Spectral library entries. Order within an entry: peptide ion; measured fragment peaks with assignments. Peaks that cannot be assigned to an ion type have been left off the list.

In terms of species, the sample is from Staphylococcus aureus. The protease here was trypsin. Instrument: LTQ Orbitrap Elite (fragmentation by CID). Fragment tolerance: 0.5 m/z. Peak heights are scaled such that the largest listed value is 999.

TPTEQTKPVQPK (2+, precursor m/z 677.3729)
668.5; 999 [p-H2O++] / 658.6; 503 [b6+] / 1110.7; 372 [b10+] / 568.2; 264 [y5+] / 578.5; 250 [y10++] / 696.5; 171 [y6+] / 1111.7; 144 [b10+ 13C] / 786.5; 102 [b7+] /
925.5; 80 [y8+] / 797.5; 77 [y7+] / 244.1; 72 [y2+] / 640.4; 59 [b6-H2O+] / 355.2; 56 [y3-NH3+] / 1054.7; 51 [y9+] / 1055.6; 42 [y9+ 13C] / 926.7; 42 [y8+ 13C]
Estimated probability: 0.99

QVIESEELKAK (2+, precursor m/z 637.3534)
628.6; 999 [p-H2O++] / 1046.7; 35 [y9+] / 933.6; 29 [y8+] / 573.4; 25 [y10++]
Estimated probability: 0.99

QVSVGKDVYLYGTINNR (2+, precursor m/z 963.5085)
954.8; 999 [p-H2O++] / 674.5; 279 [y6+] / 850.3; 279 [y15++] / 1113.6; 247 [y9+] / 1327.8; 230 [y11+] / 837.4; 215 [y7+] / 1212.7; 163 [y10+] / 950.6; 136 [y8+] /
1328.8; 115 [y11+ 13C] / 1213.7; 102 [y10+ 13C] / 1114.6; 100 [y9+ 13C] / 697.4; 90 [b7-NH3+] / 838.5; 88 [y7+ 13C] / 757.2; 86 [y13++] / 1513.8; 81 [y13+ 13C] / 1512.9; 79 [y13+] /
675.4; 74 [y6+ 13C] / 796.6; 56 [b8-NH3+] / 1252.7; 54 [b11+] / 516.4; 44 [y4+] / 1455.9; 39 [y12+] / 403.2; 38 [y3+] / 696.5; 37 [b7-H2O+] / 1072.6; 36 [b10-NH3+] /
581.4; 34 [b6-H2O+] / 933.5; 31 [y8-NH3+]
Estimated probability: 0.99